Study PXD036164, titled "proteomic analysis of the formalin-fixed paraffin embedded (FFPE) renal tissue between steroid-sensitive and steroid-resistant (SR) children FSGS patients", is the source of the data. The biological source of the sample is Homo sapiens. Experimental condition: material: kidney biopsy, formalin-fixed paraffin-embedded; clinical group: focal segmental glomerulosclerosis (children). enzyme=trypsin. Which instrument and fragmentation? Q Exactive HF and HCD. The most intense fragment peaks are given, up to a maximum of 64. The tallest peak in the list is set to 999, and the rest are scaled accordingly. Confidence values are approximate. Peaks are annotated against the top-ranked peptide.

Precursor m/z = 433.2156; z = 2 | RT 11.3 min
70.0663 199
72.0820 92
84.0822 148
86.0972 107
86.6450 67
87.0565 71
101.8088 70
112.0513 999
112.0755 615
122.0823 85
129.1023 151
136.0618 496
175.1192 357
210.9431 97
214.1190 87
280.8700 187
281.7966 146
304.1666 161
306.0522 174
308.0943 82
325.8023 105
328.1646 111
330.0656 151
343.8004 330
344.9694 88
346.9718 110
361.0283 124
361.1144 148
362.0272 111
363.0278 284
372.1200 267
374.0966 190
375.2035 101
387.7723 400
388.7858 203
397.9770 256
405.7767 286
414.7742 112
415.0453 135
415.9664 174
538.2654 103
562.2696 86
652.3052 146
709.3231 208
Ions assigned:
87.0565: imm. N
129.1023: a1
175.1192: y1
214.1190: b2
304.1666: y2
328.1646: b3
375.2035: y3
538.2654: y4
562.2696: b5
652.3052: y5
709.3231: y6
Suggested sequence: K[+27.9949]GNYAER
Estimated probability: 55%
Other candidates: [+27.9949]-KGNYAER (35%)
Same sequence; the site is what is uncertain.